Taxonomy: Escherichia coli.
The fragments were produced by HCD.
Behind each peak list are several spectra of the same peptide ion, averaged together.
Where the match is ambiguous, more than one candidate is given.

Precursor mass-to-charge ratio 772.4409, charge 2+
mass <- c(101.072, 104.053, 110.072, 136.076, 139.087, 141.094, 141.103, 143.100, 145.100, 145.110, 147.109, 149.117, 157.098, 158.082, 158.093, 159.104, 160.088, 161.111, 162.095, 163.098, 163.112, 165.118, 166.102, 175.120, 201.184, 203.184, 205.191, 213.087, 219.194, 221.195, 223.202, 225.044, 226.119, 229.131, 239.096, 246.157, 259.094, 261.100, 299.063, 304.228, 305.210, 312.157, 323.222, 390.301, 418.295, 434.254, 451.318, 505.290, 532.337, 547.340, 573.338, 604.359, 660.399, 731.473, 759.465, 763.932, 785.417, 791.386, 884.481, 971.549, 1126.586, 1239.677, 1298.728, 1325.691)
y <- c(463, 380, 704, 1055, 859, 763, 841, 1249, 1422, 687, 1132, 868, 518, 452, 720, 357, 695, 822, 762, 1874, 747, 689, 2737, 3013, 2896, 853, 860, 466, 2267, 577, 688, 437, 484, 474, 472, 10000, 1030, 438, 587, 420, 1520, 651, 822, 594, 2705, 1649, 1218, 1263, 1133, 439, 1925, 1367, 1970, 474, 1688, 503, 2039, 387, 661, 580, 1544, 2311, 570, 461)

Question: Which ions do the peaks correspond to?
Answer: 246.16 is y2; 175.12 is y1; 418.30 is b1; 785.42 is y7; 660.40 is b3; 573.34 is y5; 759.47 is b4; 1126.59 is y10; 305.21 is intact tag; 532.34 is b2; 158.09 is y1-NH3; 884.48 is y8; 312.16 is int(VPD); 390.30 is a1; 971.55 is b6; 1298.73 is b9; 763.93 is precursor-NH3++; 229.13 is y2-NH3; 731.47 is a4; 213.09 is int(PD); 101.07 is imm. Q

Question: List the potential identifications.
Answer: [iTRAQ8plex]-LNQVPDVIDAR
Assignment confidence: very strong
Next best: none found

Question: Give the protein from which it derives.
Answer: GTP pyrophosphokinase (relA, P0AG20), residues 729 to 739.

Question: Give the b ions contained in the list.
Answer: b1, b2, b3, b4, b6 and b9.

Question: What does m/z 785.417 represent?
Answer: m/z 785.417 is assigned as y7, that is, the last 7 residues (PDVIDAR), charge 1+.